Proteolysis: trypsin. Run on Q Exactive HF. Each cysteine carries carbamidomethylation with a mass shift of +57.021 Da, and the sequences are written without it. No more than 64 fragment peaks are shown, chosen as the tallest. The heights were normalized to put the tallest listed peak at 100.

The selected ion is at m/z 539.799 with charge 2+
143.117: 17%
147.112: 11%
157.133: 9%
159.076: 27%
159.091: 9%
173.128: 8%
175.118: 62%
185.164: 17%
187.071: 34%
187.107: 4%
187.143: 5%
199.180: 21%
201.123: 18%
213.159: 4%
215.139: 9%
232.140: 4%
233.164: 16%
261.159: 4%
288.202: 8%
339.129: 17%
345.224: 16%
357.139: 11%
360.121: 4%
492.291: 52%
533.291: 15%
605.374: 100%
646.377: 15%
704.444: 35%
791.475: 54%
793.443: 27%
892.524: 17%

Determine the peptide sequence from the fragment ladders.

At charge 2+, a precursor m/z of 539.799 gives a neutral mass of 1077.583 Da.

y-ion series, C-terminus onward, starting at 19.018 (water plus a proton):
y1 175.118: +156.100 = R
y2 232.140: +57.022 = G
y3 345.224: +113.084 = L/I
y4 492.291: +147.067 = F
y5 605.374: +113.083 = L/I
y6 704.444: +99.070 = V
y7 791.475: +87.031 = S
y8 892.524: +101.049 = T
MH+ - last y ion: 186.07 = possibly W, or A + D, or E + G (order not shown)

The steps fix [gap 186.07]TSVLFLGR, where a mass stands for residues that they leave open. L is written for L/I.

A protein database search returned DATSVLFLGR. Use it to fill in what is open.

- DA: calculated 186.064, observed 186.07
Peptide mass: 1077.582 Da (calculated).

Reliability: 99%
Peak identities: 175.118 y1; 232.140 y2; 345.224 y3; 492.291 y4; 605.374 y5; 704.444 y6; 791.475 y7; 892.524 y8; 187.071 b2; 357.139 b4-H2O; 159.076 a2; 185.164 int VL-CO; 187.107 int SV; 213.159 int VL; 233.164 int LF-CO; 261.159 int LF